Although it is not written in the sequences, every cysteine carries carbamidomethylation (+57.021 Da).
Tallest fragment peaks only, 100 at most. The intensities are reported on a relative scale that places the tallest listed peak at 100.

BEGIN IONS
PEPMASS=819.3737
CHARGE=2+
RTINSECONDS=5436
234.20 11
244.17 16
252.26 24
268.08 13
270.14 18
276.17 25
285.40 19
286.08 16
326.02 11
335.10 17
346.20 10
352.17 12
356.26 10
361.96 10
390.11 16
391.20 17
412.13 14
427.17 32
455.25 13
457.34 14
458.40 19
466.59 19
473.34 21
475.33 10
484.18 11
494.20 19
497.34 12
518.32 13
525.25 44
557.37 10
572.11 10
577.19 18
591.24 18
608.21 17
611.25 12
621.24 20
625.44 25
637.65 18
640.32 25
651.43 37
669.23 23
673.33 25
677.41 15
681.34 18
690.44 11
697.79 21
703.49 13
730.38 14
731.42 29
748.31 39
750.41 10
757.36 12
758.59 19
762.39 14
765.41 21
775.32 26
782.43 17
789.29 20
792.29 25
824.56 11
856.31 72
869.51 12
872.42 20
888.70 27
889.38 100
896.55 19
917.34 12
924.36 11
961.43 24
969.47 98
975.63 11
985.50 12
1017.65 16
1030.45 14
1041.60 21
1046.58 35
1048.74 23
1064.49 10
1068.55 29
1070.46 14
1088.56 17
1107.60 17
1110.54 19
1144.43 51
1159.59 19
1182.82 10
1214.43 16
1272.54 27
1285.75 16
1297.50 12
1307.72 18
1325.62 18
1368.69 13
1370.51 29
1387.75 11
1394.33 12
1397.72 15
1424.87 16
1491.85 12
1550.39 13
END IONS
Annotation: 244.17 -> y2 +PK; 494.20 -> y4 +YS; 856.31 -> y7 +SCD; 969.47 -> y8 +L; 1068.55 -> y9 +V; 1272.54 -> y11 +GF; 762.39 -> y13²⁺ +HN; 669.23 -> b7; 782.43 -> b8 +L; 869.51 -> b9 +S; 1144.43 -> b11 +CD; 591.24 -> y5-H2O
Putative peptide: GGHNGFVLSCDYSPK
Probability correct: 99%
Elemental formula: C71H104N20O23S
Mass error: +1.5 ppm
Intensity explained: 20%
Cleavages seen: 8 of 14
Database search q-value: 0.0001

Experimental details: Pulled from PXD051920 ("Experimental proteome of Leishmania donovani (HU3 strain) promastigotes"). Origin (species): Leishmania donovani. Mid-log promastigotes lysed in SDS/urea buffer; S-Trap trypsin digestion or short-run SDS-PAGE in-gel digestion with trypsin or chymotrypsin; C18 desalting; nanoLC (180 min gradient, C18) on LTQ-Orbitrap Velos Pro, top-20 DDA with dynamic exclusion. Recorded for this sample: strain: HU3; material: promastigote cells; time: mid-logarithmic growth phase; medium: RPMI with 10% fetal bovine serum and hemin. The digesting enzyme was trypsin. Note that the instrument was LTQ Orbitrap Velos. Fragments were measured at unit resolution, so match them within 0.5 m/z.